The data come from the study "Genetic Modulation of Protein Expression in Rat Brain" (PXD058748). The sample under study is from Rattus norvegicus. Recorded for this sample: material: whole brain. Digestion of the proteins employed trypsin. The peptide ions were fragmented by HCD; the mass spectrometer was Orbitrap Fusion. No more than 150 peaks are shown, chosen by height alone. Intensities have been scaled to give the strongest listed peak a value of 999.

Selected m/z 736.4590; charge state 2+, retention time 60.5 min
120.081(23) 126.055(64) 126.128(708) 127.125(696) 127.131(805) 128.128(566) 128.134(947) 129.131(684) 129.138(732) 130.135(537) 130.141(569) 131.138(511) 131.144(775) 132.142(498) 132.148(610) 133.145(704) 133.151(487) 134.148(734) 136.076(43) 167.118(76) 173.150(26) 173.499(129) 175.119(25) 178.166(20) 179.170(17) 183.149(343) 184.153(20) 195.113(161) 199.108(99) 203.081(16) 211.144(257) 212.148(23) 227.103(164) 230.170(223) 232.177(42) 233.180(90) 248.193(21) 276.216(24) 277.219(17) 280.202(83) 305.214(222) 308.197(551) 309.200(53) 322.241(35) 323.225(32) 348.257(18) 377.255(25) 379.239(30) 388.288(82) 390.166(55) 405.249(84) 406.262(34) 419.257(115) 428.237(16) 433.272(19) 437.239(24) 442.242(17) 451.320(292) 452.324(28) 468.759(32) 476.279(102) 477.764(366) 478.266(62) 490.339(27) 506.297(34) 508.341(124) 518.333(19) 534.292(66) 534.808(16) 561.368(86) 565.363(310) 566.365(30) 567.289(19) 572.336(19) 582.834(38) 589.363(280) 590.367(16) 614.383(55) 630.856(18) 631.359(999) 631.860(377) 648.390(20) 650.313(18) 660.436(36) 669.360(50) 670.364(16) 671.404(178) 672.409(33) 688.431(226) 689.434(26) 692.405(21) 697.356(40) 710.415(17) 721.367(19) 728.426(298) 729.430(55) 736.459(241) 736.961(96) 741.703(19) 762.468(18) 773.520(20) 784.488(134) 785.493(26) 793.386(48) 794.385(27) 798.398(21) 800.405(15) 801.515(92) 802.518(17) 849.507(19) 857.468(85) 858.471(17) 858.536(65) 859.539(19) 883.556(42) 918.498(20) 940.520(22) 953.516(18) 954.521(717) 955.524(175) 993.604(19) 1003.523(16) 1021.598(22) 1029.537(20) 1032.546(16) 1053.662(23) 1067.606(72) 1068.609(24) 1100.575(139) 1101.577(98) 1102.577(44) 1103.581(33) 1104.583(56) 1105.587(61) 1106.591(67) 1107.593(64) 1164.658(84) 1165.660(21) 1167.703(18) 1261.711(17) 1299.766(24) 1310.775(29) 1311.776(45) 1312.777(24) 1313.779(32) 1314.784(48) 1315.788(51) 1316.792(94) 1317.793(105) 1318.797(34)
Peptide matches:
1. [TMTpro]-NGLVLGYK[TMTpro] 99%
Mods: a TMTpro tag on the N-terminus and a TMTpro tag on K8
Elemental formula: C56[13C]14H116N12[15N]4O17
Theoretical neutral mass: 1470.9055 Da
Error: -1.4 ppm
Explained intensity: 60%
Source protein: Sidekick cell adhesion molecule 2 (Sdk2, A0A0G2K999)
Protein positions: 1232-1239
Species: Rattus norvegicus
Precursor neutral mass: 1470.903 Da
Peak labels: 126.128 (reporter) | 127.125 (reporter) | 127.131 (reporter) | 128.128 (reporter) | 128.134 (reporter) | 129.131 (reporter) | 129.138 (reporter) | 130.135 (reporter) | 130.141 (reporter) | 131.138 (reporter) | 131.144 (reporter) | 132.142 (reporter) | 132.148 (reporter) | 133.145 (reporter) | 133.151 (reporter) | 134.148 (reporter) | 136.076 (imm. Y) | 305.214 (whole tag) | 419.257 (b(1)) | 451.320 (y(1)) | 452.324 (y(1) 13C) | 476.279 (b(2)) | 561.368 (a(3)) | 572.336 (b(3)-NH3) | 589.363 (b(3)) | 590.367 (b(3) 13C) | 614.383 (y(2)) | 660.436 (a(4)) | 671.404 (y(3)) | 672.409 (y(3) 13C) | 688.431 (b(4)) | 689.434 (b(4) 13C) | 736.459 (p²⁺) | 736.961 (p²⁺ 13C) | 773.520 (a(5)) | 784.488 (y(4)) | 785.493 (y(4) 13C) | 801.515 (b(5)) | 802.518 (b(5) 13C) | 858.536 (b(6)) | 859.539 (b(6) 13C) | 883.556 (y(5)) | 993.604 (a(7)) | 1021.598 (b(7)) | 1053.662 (y(7))